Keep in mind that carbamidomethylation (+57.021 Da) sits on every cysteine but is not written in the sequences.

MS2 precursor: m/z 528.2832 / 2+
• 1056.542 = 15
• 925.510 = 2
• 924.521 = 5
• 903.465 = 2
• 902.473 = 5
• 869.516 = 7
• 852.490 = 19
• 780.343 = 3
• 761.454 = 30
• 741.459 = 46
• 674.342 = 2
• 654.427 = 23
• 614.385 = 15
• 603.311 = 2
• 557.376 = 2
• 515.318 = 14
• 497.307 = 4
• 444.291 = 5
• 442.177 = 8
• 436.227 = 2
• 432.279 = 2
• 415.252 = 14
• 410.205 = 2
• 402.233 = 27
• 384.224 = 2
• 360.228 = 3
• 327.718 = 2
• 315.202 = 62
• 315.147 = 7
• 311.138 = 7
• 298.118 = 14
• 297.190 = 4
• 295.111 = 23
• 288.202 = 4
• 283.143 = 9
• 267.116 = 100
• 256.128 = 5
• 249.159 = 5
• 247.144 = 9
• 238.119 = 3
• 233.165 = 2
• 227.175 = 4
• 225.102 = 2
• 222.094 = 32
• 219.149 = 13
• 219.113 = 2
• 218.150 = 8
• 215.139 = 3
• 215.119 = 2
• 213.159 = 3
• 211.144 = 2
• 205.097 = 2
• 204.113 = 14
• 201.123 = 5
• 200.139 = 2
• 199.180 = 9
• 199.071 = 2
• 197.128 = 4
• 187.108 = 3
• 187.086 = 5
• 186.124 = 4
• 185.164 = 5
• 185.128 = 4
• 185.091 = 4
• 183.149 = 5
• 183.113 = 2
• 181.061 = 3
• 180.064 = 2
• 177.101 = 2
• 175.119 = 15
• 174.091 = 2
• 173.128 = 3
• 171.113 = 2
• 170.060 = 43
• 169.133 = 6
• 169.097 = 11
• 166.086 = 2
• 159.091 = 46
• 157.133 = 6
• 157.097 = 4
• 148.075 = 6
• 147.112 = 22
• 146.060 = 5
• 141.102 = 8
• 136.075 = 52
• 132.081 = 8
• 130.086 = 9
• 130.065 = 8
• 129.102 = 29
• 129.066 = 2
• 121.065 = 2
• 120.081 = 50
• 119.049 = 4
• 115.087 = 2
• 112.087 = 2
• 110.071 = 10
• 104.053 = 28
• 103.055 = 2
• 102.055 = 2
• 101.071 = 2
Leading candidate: MYFVLSPAK - 99%
Modified residues: none
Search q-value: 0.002
Measured neutral mass: 1054.552 Da
Peak annotations: 147.112 y1, 218.150 y2, 315.202 y3, 402.233 y4, 515.318 y5, 614.385 y6, 761.454 y7, 924.521 y8, 295.111 b2, 442.177 b3, 129.102 y1-18, 130.086 y1-17, 200.139 y2-18, 201.123 y2-17, 297.190 y3-18, 384.224 y4-18, 497.307 y5-18, 249.159 y5-18(2+), 267.116 a2, 141.102 int PA-28, 157.097 int SP-28, 169.097 int PA, 185.091 int SP, 185.164 int VL-28, 213.159 int VL, 219.149 int FV-28, 238.119 int SPA-18, 247.144 int FV, 256.128 int SPA, 283.143 int YF-28, 311.138 int YF, 360.228 int FVL, 410.205 int YFV, 104.053 imm. M, 120.081 imm. F, 136.075 imm. Y

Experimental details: Digestion was done with trypsin. Instrument of acquisition: Q Exactive. Fragment m/z values are singly charged equivalents where a charge could be assigned, and as recorded otherwise.